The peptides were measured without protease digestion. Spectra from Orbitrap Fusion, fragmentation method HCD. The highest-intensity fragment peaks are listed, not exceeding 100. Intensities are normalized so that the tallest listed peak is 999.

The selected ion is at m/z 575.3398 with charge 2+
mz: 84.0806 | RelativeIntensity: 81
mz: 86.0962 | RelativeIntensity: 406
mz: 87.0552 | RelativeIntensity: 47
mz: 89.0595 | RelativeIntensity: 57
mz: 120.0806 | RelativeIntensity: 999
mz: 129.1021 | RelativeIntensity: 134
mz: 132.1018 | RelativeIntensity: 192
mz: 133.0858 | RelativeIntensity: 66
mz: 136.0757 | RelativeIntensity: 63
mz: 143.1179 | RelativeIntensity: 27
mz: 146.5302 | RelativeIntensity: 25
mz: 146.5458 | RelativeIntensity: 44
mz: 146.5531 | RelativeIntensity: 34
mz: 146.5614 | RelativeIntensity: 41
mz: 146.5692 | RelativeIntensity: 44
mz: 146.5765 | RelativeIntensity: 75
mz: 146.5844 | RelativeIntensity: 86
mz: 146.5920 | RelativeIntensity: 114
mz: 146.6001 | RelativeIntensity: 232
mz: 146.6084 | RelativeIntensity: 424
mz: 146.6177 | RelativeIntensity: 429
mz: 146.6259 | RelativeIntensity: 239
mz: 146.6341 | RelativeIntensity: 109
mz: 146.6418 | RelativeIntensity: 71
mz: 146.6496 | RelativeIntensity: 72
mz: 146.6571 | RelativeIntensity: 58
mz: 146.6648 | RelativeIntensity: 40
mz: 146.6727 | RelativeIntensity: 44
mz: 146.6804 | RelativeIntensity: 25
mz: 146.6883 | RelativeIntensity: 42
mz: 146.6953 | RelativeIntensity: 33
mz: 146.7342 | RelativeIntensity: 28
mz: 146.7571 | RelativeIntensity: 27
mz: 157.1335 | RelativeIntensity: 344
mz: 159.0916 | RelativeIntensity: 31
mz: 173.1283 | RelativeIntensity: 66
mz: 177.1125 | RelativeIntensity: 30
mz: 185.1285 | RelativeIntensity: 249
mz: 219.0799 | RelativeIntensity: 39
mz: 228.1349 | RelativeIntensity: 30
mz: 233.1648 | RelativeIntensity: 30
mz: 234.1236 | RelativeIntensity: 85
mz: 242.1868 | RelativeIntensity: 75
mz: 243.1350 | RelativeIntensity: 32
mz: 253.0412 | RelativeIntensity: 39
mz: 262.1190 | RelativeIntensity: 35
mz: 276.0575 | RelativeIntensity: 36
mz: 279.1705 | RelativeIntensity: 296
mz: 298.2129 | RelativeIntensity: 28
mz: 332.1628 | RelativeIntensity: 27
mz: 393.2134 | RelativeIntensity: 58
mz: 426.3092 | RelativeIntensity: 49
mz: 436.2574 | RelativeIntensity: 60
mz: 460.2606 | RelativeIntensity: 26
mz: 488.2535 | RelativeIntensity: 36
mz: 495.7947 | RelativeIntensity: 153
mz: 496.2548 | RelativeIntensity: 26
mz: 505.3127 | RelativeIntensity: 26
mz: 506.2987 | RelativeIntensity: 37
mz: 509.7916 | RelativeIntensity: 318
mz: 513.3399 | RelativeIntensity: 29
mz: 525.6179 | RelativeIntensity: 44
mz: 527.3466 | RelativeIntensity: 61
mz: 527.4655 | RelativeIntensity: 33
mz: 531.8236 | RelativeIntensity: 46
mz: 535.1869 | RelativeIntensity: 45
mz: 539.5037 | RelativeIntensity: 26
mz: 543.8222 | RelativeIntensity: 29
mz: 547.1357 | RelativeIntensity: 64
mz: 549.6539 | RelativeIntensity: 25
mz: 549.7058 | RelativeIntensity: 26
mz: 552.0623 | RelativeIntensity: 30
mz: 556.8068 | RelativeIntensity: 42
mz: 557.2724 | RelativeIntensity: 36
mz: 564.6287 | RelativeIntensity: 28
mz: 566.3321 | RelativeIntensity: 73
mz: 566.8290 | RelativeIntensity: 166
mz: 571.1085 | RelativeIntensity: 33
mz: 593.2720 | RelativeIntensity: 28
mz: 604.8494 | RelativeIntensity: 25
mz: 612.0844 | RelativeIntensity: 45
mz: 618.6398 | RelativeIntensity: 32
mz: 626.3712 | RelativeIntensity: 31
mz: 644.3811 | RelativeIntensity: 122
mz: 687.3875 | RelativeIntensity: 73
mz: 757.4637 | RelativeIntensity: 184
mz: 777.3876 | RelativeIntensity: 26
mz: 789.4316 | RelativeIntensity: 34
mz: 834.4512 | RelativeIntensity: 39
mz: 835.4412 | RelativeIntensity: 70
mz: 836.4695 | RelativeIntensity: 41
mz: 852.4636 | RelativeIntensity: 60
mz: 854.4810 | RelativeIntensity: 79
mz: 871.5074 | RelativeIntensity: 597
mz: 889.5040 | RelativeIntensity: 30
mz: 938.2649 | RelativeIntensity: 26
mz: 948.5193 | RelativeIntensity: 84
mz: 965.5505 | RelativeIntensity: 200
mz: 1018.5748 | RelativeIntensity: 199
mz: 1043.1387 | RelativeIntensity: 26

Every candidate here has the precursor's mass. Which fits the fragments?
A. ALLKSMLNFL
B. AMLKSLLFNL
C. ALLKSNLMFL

A.

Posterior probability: 99%
Fragment annotation: y1 +L (132.1018) | y2 +F (279.1705) | y3 +N (393.2134) | y4 +L (506.2987) | y7 +KSM (852.4636) | y8 +L (965.5505) | b2 +AL (185.1285) | b3 +L (298.2129) | b4 +K (426.3092) | b5 +S (513.3399) | b6 +M (644.3811) | b7 +L (757.4637) | b8 +N (871.5074) | b8 2+ (436.2574) | b9 +F (1018.5748) | b9 2+ (509.7916) | y7-H2O (834.4512) | y7-NH3 (835.4412) | y8-NH3 (948.5193) | b6-H2O (626.3712) | b8-NH3 (854.4810) | a2 (157.1335) | precursor-H2O 2+ (566.3321) | precursor-NH3 2+ (566.8290) | internal-SM (219.0799) | internal-LN (228.1349) | internal-NF-CO (234.1236) | internal-LK (242.1868) | internal-NF (262.1190) | internal-SML (332.1628) | internal-LKSM (460.2606) | K-NH3 immonium (84.0806) | L/I immonium (86.0962) | N immonium (87.0552) | F immonium (120.0806)